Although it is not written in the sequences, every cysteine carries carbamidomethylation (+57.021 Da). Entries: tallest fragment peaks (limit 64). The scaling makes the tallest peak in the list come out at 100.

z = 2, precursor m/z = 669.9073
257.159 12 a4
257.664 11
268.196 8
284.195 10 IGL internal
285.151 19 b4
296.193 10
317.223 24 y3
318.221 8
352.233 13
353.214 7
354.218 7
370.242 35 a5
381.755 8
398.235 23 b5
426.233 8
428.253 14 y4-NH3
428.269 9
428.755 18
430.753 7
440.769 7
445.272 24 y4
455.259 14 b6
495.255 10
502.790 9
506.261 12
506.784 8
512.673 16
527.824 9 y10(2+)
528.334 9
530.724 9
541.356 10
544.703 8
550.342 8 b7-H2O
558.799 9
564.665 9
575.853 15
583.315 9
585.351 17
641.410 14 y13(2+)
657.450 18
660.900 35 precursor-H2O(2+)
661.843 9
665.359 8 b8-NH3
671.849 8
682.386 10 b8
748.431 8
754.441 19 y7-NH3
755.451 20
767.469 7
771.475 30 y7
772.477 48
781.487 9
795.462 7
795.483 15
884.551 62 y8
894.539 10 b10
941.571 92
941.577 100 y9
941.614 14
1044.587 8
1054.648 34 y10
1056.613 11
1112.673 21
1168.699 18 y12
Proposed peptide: GLGGIGLNVIQGLK, tentative, 60%; alternatively GLGGIGLNVLQGLK, doubtful, 35%
I/L variants: identical fragment masses.

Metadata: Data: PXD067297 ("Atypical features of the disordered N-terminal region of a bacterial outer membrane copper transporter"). The sample was taken from Caulobacter vibrioides NA1000. Digested with trypsin. Instrument = timsTOF Pro.